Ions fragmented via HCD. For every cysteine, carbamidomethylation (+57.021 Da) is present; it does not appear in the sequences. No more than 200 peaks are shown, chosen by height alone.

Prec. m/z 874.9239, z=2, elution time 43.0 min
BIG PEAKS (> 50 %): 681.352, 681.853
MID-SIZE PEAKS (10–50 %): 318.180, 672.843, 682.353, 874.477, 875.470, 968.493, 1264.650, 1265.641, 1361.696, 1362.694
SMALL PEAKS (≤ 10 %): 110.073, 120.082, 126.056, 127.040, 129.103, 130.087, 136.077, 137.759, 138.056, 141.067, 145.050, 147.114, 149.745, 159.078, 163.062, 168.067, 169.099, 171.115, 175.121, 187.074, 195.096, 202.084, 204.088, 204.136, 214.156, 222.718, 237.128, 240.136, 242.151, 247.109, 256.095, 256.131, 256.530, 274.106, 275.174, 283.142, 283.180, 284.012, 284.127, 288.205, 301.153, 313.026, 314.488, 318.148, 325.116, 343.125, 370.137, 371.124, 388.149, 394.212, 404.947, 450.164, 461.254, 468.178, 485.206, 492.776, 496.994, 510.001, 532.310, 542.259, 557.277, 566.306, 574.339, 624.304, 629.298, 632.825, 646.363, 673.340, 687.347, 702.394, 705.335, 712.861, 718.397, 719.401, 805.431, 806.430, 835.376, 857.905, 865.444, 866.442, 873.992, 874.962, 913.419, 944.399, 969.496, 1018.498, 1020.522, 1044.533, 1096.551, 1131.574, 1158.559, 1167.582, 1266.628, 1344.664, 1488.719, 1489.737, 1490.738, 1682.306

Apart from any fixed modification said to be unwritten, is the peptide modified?
No modifications to list.

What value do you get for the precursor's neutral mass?
(m/z − 1.00728) × 2 = 1747.833 Da.

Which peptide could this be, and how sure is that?
ADSNPPAQYSWTINGK
Confidence: confident

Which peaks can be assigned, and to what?
- 129.103: y1-H2O
- 130.087: y1-NH3
- 136.077: Y immonium
- 147.114: y1
- 159.078: a2
- 169.099: int. PA
- 187.074: b2
- 202.084: int. SN
- 204.136: y2
- 256.095: b3-H2O
- 274.106: b3
- 301.153: y3-NH3
- 318.180: y3
- 370.137: b4-H2O
- 371.124: b4-NH3
- 388.149: b4
- 394.212: int. PPAQ
- 468.178: b5-NH3
- 485.206: b5
- 532.310: y5
- 557.277: int. PPAQY
- 624.304: y11-NH3²⁺
- 632.825: y11²⁺
- 672.843: y12-NH3²⁺
- 673.340: y12-NH3²⁺+i
- 681.352: y12²⁺
- 681.853: y12²⁺+i
- 682.353: y12²⁺+2i
- 718.397: y6
- 719.401: y6+i
- 805.431: y7
- 806.430: y7+i
- 968.493: y8
- 969.496: y8+i
- 1096.551: y9
- 1167.582: y10
- 1264.650: y11
- 1344.664: y12-NH3
- 1361.696: y12
- 1362.694: y12+i

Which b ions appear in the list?
b2, b3, b4 and b5.

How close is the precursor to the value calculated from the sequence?
m/z (calc) = 874.9156; error = +9.5 ppm.

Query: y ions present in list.
y1, y2, y3, y5, y6, y7, y8, y9, y10, y11 and y12.

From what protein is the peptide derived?
Pregnancy-specific beta-1-glycoprotein 7 (PSG7, Q13046), residues 356 to 371 (not unique: other genes encoding it, 1).